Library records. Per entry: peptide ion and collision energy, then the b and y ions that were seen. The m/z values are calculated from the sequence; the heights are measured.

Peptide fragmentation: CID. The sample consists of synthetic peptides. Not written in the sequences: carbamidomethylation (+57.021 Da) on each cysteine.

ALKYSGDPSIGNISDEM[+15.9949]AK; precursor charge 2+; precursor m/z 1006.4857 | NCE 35
* 1865.859 [1] (b18)
* 1827.843 [1] (y17)
* 1794.821 [2] (b17)
* 1699.748 [42] (y16)
* 1647.786 [11] (b16)
* 1536.685 [67] (y15)
* 1518.743 [69] (b15)
* 1449.653 [45] (y14)
* 1403.717 [15] (b14)
* 1392.631 [30] (y13)
* 1316.684 [43] (b13)
* 1277.604 [999] (y12)
* 1203.600 [19] (b12)
* 1180.551 [14] (y11)
* 1093.519 [24] (y10)
* 1089.557 [11] (b11)
* 1032.536 [74] (b10)
* 980.435 [141] (y9)
* 970.967 [8] (y18++)
* 933.433 [20] (b18++)
* 923.414 [23] (y8)
* 919.452 [26] (b9)
* 897.914 [7] (b17++)
* 850.378 [23] (y16++)
* 832.420 [7] (b8)
* 824.397 [4] (b16++)
* 809.371 [33] (y7)
* 768.846 [2] (y15++)
* 735.367 [750] (b7)
* 725.330 [1] (y14++)
* 702.362 [7] (b14++)
* 696.287 [64] (y6)
* 639.306 [9] (y12++)
* 620.340 [20] (b6)
* 609.255 [18] (y5)
* 602.304 [5] (b12++)
* 563.319 [37] (b5)
* 547.263 [2] (y10++)
* 545.282 [15] (b11++)
* 494.228 [64] (y4)
* 476.287 [76] (b4)
* 460.230 [5] (b9++)
* 365.185 [7] (y3)
* 313.223 [12] (b3)

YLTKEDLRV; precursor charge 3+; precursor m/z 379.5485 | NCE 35
* 860.484 [1] (y7)
* 759.436 [1] (y6)
* 750.367 [1] (b6)
* 635.340 [1] (b5)
* 631.341 [36] (y5)
* 510.280 [25] (b8++)
* 506.297 [1] (b4)
* 502.298 [25] (y4)
* 487.287 [245] (y8++)
* 430.745 [999] (y7++)
* 387.271 [60] (y3)
* 380.222 [1] (y6++)
* 318.174 [13] (b5++)
* 316.174 [7] (y5++)
* 277.155 [138] (b2)
* 274.187 [16] (y2)
* 253.652 [5] (b4++)
* 194.139 [1] (y3++)
* 118.086 [23] (y1)

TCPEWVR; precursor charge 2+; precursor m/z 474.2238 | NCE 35
* 846.393 [1] (y6)
* 773.329 [5] (b6)
* 686.362 [999] (y5)
* 674.260 [8] (b5)
* 589.309 [5] (y4)
* 488.181 [3] (b4)
* 460.267 [10] (y3)
* 423.700 [20] (y6++)
* 359.138 [3] (b3)
* 343.685 [33] (y5++)
* 295.158 [1] (y4++)
* 274.187 [5] (y2)
* 262.086 [381] (b2)
* 175.119 [7] (y1)

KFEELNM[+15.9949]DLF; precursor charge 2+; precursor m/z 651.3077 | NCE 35
* 1173.513 [6] (y9)
* 1136.529 [855] (b9)
* 1026.445 [45] (y8)
* 1023.445 [719] (b8)
* 908.418 [197] (b7)
* 897.402 [208] (y7)
* 768.360 [182] (y6)
* 761.383 [206] (b6)
* 655.276 [3] (y5)
* 647.340 [5] (b5)
* 568.768 [999] (b9++)
* 541.233 [182] (y4)
* 534.256 [299] (b4)
* 512.226 [394] (b8++)
* 405.213 [268] (b3)
* 394.197 [86] (y3)
* 381.195 [7] (b6++)
* 324.174 [4] (b5++)
* 279.170 [224] (y2)
* 276.171 [72] (b2)

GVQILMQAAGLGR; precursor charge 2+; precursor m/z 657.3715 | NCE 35
* 1157.646 [7] (y11)
* 1139.624 [135] (b12)
* 1082.603 [694] (b11)
* 1029.587 [104] (y10)
* 969.519 [223] (b10)
* 916.503 [233] (y9)
* 912.497 [824] (b9)
* 841.460 [370] (b8)
* 803.419 [579] (y8)
* 770.423 [194] (b7)
* 672.379 [321] (y7)
* 642.364 [306] (b6)
* 628.861 [130] (y12++)
* 579.327 [143] (y11++)
* 544.320 [349] (y6)
* 515.297 [13] (y10++)
* 511.324 [339] (b5)
* 473.283 [474] (y5)
* 402.246 [999] (y4)
* 402.213 [999] (y8++)
* 398.240 [148] (b4)
* 345.224 [201] (y3)
* 336.693 [1] (y7++)
* 285.156 [107] (b3)
* 272.664 [6] (y6++)
* 232.140 [389] (y2)

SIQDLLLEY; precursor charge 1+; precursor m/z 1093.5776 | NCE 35
* 1006.546 [1] (y8)
* 912.504 [999] (b8)
* 893.461 [42] (y7)
* 783.461 [400] (b7)
* 765.403 [403] (y6)
* 670.377 [244] (b6)
* 650.376 [24] (y5)
* 557.293 [62] (b5)
* 537.292 [13] (y4)
* 444.209 [16] (b4)
* 424.208 [8] (y3)
* 329.182 [3] (b3)
* 311.124 [3] (y2)

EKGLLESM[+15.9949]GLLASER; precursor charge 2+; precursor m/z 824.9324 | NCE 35
* 1519.815 [16] (y14)
* 1474.746 [135] (b14)
* 1391.720 [416] (y13)
* 1345.703 [59] (b13)
* 1334.698 [56] (y12)
* 1258.671 [200] (b12)
* 1221.614 [501] (y11)
* 1187.634 [176] (b11)
* 1108.530 [814] (y10)
* 1074.550 [194] (b10)
* 979.488 [999] (y9)
* 961.466 [85] (b9)
* 904.444 [103] (b8)
* 892.456 [233] (y8)
* 760.411 [875] (y14++)
* 757.409 [142] (b7)
* 745.420 [397] (y7)
* 696.364 [103] (y13++)
* 688.399 [136] (y6)
* 673.355 [62] (b13++)
* 670.377 [192] (b6)
* 611.311 [85] (y11++)
* 594.321 [142] (b11++)
* 575.315 [485] (y5)
* 541.334 [141] (b5)
* 490.247 [23] (y9++)
* 481.237 [50] (b9++)
* 462.231 [426] (y4)
* 428.250 [110] (b4)
* 391.194 [284] (y3)
* 379.208 [41] (b7++)
* 373.214 [28] (y7++)
* 315.166 [44] (b3)
* 304.162 [86] (y2)
* 258.145 [84] (b2)

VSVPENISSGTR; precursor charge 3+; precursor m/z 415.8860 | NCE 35
* 826.430 [16] (b8)
* 739.398 [310] (b7)
* 734.379 [4] (y7)
* 626.314 [496] (b6)
* 620.336 [19] (y6)
* 573.791 [21] (y11++)
* 530.275 [88] (y10++)
* 512.271 [318] (b5)
* 507.252 [999] (y5)
* 480.741 [286] (y9++)
* 432.215 [11] (y8++)
* 420.220 [62] (y4)
* 383.229 [28] (b4)
* 367.693 [25] (y7++)
* 333.188 [203] (y3)
* 310.672 [42] (y6++)
* 286.176 [59] (b3)
* 276.167 [17] (y2)
* 254.130 [269] (y5++)
* 210.614 [19] (y4++)
* 187.108 [72] (b2)
* 175.119 [51] (y1)
* 167.098 [1] (y3++)

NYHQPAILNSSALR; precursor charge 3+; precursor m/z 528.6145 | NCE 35
* 1138.564 [2] (b10)
* 1051.532 [7] (b9)
* 944.552 [1] (y9)
* 937.489 [127] (b8)
* 873.515 [71] (y8)
* 824.405 [489] (b7)
* 760.431 [259] (y7)
* 711.321 [220] (b6)
* 705.362 [63] (b13++)
* 648.820 [210] (b12++)
* 647.347 [754] (y6)
* 640.284 [44] (b5)
* 585.336 [3] (y11++)
* 569.786 [299] (b10++)
* 543.231 [42] (b4)
* 533.304 [84] (y5)
* 526.270 [1] (b9++)
* 521.306 [16] (y10++)
* 469.248 [999] (b8++)
* 446.272 [343] (y4)
* 437.261 [79] (y8++)
* 415.172 [10] (b3)
* 412.706 [505] (b7++)
* 380.719 [253] (y7++)
* 359.240 [126] (y3)
* 356.164 [214] (b6++)
* 324.177 [88] (y6++)
* 320.646 [5] (b5++)
* 288.203 [43] (y2)
* 278.114 [14] (b2)
* 272.119 [2] (b4++)
* 267.156 [6] (y5++)
* 175.119 [23] (y1)

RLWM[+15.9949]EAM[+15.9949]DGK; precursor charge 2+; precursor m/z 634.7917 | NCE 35
* 1122.471 [16] (b9)
* 1112.475 [2] (y9)
* 1065.449 [67] (b8)
* 999.391 [2] (y8)
* 950.422 [14] (b7)
* 813.312 [3] (y7)
* 803.387 [13] (b6)
* 732.350 [20] (b5)
* 666.276 [3] (y6)
* 603.307 [999] (b4)
* 561.739 [11] (b9++)
* 556.741 [1] (y9++)
* 537.234 [16] (y5)
* 533.228 [1] (b8++)
* 500.199 [1] (y8++)
* 475.715 [3] (b7++)
* 466.197 [4] (y4)
* 456.272 [9] (b3)
* 407.159 [1] (y7++)
* 402.197 [3] (b6++)
* 333.642 [1] (y6++)
* 319.161 [8] (y3)
* 270.192 [4] (b2)
* 269.121 [1] (y5++)
* 204.134 [27] (y2)

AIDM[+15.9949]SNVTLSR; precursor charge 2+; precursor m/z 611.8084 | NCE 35
* 1048.498 [50] (b10)
* 1038.488 [598] (y9)
* 961.466 [206] (b9)
* 923.461 [174] (y8)
* 848.382 [107] (b8)
* 776.426 [384] (y7)
* 747.334 [370] (b7)
* 689.394 [184] (y6)
* 648.266 [53] (b6)
* 576.290 [103] (y10++)
* 575.351 [184] (y5)
* 534.223 [59] (b5)
* 519.748 [999] (y9++)
* 476.283 [930] (y4)
* 462.234 [27] (y8++)
* 447.191 [100] (b4)
* 375.235 [289] (y3)
* 300.155 [86] (b3)
* 288.179 [1] (y5++)
* 262.151 [310] (y2)
* 185.128 [50] (b2)
* 175.119 [16] (y1)